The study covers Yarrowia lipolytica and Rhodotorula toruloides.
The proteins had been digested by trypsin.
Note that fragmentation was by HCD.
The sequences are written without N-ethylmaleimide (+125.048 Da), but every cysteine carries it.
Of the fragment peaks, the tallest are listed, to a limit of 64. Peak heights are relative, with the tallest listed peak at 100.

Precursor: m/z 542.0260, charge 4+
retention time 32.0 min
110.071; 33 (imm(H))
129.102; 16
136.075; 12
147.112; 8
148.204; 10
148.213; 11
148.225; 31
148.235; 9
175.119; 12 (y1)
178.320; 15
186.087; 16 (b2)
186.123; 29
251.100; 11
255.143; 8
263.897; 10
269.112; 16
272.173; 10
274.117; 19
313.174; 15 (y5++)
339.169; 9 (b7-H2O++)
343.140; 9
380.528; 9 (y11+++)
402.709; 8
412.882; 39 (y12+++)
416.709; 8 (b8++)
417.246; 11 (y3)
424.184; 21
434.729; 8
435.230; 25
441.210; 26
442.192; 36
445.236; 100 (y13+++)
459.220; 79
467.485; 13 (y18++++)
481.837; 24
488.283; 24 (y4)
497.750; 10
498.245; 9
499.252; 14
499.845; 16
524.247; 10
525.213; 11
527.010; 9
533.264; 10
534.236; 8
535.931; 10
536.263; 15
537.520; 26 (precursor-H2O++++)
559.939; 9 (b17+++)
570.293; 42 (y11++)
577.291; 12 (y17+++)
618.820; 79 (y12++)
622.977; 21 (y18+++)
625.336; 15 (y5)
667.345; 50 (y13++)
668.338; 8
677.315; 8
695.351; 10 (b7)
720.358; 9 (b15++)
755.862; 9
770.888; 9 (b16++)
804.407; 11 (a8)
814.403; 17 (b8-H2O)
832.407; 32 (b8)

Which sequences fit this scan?
1. ANLHATSHPPPSASATHALER [99%]